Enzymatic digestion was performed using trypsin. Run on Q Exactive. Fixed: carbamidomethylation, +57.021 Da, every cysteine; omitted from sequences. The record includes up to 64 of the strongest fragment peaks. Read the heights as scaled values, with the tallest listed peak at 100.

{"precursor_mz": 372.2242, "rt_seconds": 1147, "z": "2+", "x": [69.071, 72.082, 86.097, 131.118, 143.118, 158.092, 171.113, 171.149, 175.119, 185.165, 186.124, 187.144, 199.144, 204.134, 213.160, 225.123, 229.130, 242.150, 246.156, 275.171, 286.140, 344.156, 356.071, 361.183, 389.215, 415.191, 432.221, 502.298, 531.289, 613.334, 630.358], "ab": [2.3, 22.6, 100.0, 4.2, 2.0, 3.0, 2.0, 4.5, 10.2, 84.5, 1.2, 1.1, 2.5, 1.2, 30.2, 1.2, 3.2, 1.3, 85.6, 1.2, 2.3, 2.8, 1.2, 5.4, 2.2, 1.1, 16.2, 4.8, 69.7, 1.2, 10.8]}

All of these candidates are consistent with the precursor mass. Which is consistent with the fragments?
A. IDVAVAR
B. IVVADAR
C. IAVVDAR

B

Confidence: very high
Annotated peaks:
175.119  y1
246.156  y2
361.183  y3
432.221  y4
531.289  y5
630.358  y6
213.160  b2
158.092  y1-NH3
229.130  y2-NH3
344.156  y3-NH3
415.191  y4-NH3
613.334  y6-NH3
185.165  a2
143.118  internal VA-CO
171.113  internal VA
171.149  internal VV-CO
199.144  internal VV
286.140  internal VAD
72.082  imm V
86.097  imm L/I